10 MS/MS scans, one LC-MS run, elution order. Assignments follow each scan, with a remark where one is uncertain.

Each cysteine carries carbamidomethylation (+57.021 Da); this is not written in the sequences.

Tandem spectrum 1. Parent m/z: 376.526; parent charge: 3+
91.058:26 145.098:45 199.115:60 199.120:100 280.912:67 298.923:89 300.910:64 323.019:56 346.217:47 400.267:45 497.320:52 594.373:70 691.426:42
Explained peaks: 400.267 y(3) +PKR | 497.320 y(4) +P | 594.373 y(5) +P | 691.426 y(6) +P | 346.217 y(6)^2+ | 145.098 a(2)
Candidate: TAS[Phospho]PPPPPKR
How sure: 65%
Other possibilities: T[Phospho]ASPPPPPKR (confidence 25%)
Protein's organism: Homo sapiens

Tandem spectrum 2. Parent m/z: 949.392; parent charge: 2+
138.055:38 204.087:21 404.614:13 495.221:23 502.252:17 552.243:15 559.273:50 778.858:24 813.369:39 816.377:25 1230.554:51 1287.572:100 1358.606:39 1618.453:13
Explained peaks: 502.252 y(4) | 559.273 y(5) +G | 816.377 y(8) +GAE | 1230.554 y(12) | 1287.572 y(13) +G | 1358.606 y(14) +A | 778.858 y(16)^2+ +PT | 813.369 y(17)-H3PO4^2+
Candidate: SSS[Phospho]PTAGPSTEGAEGPEEK
How sure: 80%
Other possibilities: SS[Phospho]SPTAGPSTEGAEGPEEK (confidence 5%); anything else (confidence 15%)
Protein's organism: Homo sapiens

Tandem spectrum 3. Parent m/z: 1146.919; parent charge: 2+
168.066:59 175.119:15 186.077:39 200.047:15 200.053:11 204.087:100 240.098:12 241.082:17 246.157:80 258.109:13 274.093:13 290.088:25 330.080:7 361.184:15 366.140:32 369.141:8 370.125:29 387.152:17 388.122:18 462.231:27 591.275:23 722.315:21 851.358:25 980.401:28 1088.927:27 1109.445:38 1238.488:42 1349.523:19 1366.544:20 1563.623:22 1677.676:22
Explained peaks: 175.119 y(1) +R | 246.157 y(2) +A | 361.184 y(3) +D | 462.231 y(4) +T | 591.275 y(5) +E | 722.315 y(6) +M | 851.358 y(7) +E | 980.401 y(8) +E | 1109.445 y(9) +E | 1238.488 y(10) +E | 1366.544 y(11) +Q | 258.109 b(2) +QE | 387.152 b(3) +E | 1349.523 y(11)-NH3 | 1563.623 y(13)-H3PO4 | 1677.676 y(14)-H3PO4 | 240.098 b(2)-H2O | 241.082 b(2)-NH3 | 369.141 b(3)-H2O | 370.125 b(3)-NH3
Candidate: QEEMNS[Phospho]QQEEEEMETDAR
How sure: 99%
Modifications: phosphorylation on S6
Calculated monoisotopic mass: 2291.8196 Da
Share of listed intensity explained: 59%
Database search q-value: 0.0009
Protein's organism: Homo sapiens
Order not fixed by the main ion series: Q1-E2, M4-Q7

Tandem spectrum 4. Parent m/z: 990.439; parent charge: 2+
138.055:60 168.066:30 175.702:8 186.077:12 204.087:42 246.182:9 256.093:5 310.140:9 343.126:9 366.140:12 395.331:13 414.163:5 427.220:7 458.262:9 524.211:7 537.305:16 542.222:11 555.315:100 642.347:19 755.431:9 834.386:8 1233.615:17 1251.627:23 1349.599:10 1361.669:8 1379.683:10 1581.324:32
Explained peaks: 246.182 y(2) +VK | 458.262 y(4) +PD | 555.315 y(5) +P | 642.347 y(6) +S | 755.431 y(7) +L | 1349.599 y(12) | 537.305 y(5)-H2O | 1251.627 y(12)-H3PO4 | 1379.683 y(14)-H3PO4 | 256.093 b(3)-H2O | 343.126 b(4)-H2O | 414.163 b(5)-H2O | 542.222 b(7)-H2O | 310.140 int(PPD)
Candidate: DSASAAGAPSS[Phospho]QDLSPPDVK
How sure: 50%
Other possibilities: DSASAAGAPS[Phospho]SQDLSPPDVK (confidence 40%)
Protein's organism: Homo sapiens

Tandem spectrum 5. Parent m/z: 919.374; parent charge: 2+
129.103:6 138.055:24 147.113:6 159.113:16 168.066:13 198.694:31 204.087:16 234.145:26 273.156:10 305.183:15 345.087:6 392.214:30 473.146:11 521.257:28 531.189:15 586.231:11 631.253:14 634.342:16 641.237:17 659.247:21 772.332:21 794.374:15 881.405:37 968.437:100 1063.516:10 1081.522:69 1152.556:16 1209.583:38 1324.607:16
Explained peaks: 147.113 y(1) +K | 234.145 y(2) +S | 305.183 y(3) +A | 392.214 y(4) +S | 521.257 y(5) +E | 634.342 y(6) +I | 794.374 y(7) +C | 881.405 y(8) +S | 968.437 y(9) +S | 1081.522 y(10) +L | 1152.556 y(11) +A | 1209.583 y(12) +G | 1324.607 y(13) +D | 129.103 y(1)-H2O | 1063.516 y(10)-H2O | 531.189 b(5)-H3PO4 | 659.247 b(7)-H3PO4 | 772.332 b(8)-H3PO4 | 159.113 a(2)
Candidate: SVS[Phospho]CDGALSSCIESASK
How sure: 65%
Other possibilities: S[Phospho]VSCDGALSSCIESASK (confidence 35%)
Protein's organism: Homo sapiens

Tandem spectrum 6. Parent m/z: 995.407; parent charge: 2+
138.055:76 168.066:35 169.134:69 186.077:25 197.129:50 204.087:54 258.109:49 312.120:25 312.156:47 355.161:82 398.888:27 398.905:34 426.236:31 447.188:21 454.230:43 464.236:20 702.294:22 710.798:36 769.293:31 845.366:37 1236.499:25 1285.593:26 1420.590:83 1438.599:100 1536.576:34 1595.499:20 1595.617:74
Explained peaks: 464.236 y(4) | 1536.576 y(13) | 258.109 b(3) +AAD | 355.161 b(4) +P | 454.230 b(5) +V | 1438.599 y(13)-H3PO4 | 426.236 a(5) | 312.156 int(DPV) | 447.188 int(PSFD)
Candidate: AADPVPSFDESS[Phospho]QDTSEK
How sure: 25%
Other possibilities: AADPVPSFDES[Phospho]SQDTSEK (confidence 25%); AADPVPS[Phospho]FDESSQDTSEK (confidence 5%); anything else (confidence 45%)

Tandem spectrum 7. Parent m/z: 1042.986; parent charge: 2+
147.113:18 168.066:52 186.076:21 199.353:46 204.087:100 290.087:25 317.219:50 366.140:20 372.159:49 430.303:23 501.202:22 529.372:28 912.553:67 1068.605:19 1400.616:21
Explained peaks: 147.113 y(1) +K | 317.219 y(3) +GL | 430.303 y(4) +I | 529.372 y(5) +V | 912.553 y(9) | 1068.605 y(11)-H3PO4 | 372.159 b(3)-NH3 | 501.202 b(4)-NH3
Candidate: QLM[Oxidation]EQDASSS[Phospho]PSAQVIGLK
How sure: 75%
Other possibilities: QLM[Oxidation]EQDASS[Phospho]SPSAQVIGLK (confidence 10%); anything else (confidence 15%)
Protein's organism: Homo sapiens

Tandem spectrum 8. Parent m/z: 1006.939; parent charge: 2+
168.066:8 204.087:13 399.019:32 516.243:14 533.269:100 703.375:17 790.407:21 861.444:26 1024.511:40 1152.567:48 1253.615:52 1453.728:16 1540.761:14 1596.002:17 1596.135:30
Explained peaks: 533.269 y(5) | 703.375 y(7) +GI | 790.407 y(8) +S | 861.444 y(9) +A | 1024.511 y(10) +Y | 1152.567 y(12) +GA | 1253.615 y(13) +T | 1453.728 y(15) +SL | 1540.761 y(16) +S | 516.243 y(5)-NH3
Candidate: SS[Phospho]SMSSLTGAYASGIPSSSR
How sure: 35%
Other possibilities: S[Phospho]SSMSSLTGAYASGIPSSSR (confidence 25%); SSS[Phospho]MSSLTGAYASGIPSSSR (confidence 25%)
Protein's organism: Homo sapiens

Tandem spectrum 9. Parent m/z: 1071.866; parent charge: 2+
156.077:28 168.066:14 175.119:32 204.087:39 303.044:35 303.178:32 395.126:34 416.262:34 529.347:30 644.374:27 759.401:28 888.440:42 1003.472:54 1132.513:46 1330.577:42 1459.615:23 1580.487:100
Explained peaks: 175.119 y(1) +R | 303.178 y(2) +Q | 416.262 y(3) +L | 529.347 y(4) +L | 644.374 y(5) +D | 759.401 y(6) +D | 888.440 y(7) +E | 1003.472 y(8) +D | 1132.513 y(9) +E | 1330.577 y(11)-H3PO4 | 1459.615 y(12)-H3PO4
Candidate: TS[Phospho]SDDES[Phospho]EEDEDDLLQR
How sure: 45%
Other possibilities: TSS[Phospho]DDES[Phospho]EEDEDDLLQR (confidence 40%); T[Phospho]SSDDES[Phospho]EEDEDDLLQR (confidence 5%)
Protein's organism: Homo sapiens

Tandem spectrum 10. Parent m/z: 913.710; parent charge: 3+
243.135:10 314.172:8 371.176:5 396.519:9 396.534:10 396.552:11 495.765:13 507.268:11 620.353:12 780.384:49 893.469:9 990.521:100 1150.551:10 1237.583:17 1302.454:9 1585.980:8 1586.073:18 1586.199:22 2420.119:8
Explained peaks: 507.268 y(4) | 620.353 y(5) +L | 780.384 y(6) +C | 893.469 y(7) +I | 990.521 y(8) +P | 495.765 y(8)^2+ | 1150.551 y(9) +C | 1237.583 y(10) +S | 243.135 b(2) +LE | 314.172 b(3) +A | 1302.454 b(12) | 371.176 int(CPI)
Candidate: LEAAGS[Phospho]FNSDDDAESCPICLNAFR
How sure: 45%
Other possibilities: LEAAGSFNS[Phospho]DDDAESCPICLNAFR (confidence 45%)
Protein's organism: Homo sapiens

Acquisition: Taxonomy: Homo sapiens. Sample conditions: strain: U2OS; material: cells; genotype: stable HA-RelA expression; treatment: etoposide; dose: 50 µM; time: 60 min; medium: DMEM with 10% FBS; extract: anti-HA RelA immunoprecipitation, TiO2 phosphopeptide enrichment. Cleaved with trypsin. Note that the data were acquired on Q Exactive HF with HCD fragmentation.